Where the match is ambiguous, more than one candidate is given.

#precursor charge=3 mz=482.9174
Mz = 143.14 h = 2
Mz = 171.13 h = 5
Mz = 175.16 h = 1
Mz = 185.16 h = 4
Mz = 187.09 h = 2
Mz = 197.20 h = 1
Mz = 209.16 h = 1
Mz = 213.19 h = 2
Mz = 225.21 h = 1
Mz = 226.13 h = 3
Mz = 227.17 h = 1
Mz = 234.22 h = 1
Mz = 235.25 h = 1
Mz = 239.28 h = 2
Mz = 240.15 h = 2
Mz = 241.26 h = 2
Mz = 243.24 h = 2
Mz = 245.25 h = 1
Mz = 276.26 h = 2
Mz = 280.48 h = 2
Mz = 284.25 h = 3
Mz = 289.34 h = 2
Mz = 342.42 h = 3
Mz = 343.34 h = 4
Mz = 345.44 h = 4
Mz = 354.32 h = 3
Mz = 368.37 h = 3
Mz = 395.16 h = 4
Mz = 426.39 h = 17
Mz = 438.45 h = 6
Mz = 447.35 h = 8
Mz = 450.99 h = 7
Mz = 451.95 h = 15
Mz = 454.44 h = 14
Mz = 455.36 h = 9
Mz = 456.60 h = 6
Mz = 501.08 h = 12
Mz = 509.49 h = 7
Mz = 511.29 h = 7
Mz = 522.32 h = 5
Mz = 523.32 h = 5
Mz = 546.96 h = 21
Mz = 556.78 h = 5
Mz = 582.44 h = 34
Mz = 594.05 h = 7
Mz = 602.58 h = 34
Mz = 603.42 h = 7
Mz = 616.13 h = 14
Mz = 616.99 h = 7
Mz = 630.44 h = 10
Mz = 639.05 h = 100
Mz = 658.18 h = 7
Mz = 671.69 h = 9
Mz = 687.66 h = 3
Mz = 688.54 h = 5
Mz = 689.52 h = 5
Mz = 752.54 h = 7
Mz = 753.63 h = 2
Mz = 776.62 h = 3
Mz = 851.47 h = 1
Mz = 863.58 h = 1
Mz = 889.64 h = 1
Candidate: AVLAAASPYFH[+57.0215]DK
Confidence: possible, 55%
Could also be: AVLAAASPYFHD[+57.0215]K [unlikely, 20%]
The doubt is over which residue is modified.
Neutral mass: 1445.730 Da
What each peak is for the first candidate: y8++ at 511.29 | y9++ at 546.96 | y10++ at 582.44 | y11++ at 639.05 | y12++ at 688.54 | b2 at 171.13 | b3 at 284.25 | b5 at 426.39

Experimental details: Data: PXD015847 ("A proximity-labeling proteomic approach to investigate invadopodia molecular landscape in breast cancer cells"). The material is from Homo sapiens. Experimental condition: strain: MDA-MB-231; material: cells; extract: avidin pulldown of biotinylated proteins. The proteins were cleaved with trypsin. Spectra from LTQ Orbitrap Velos. MS2 resolution: low (0.5 m/z tolerance).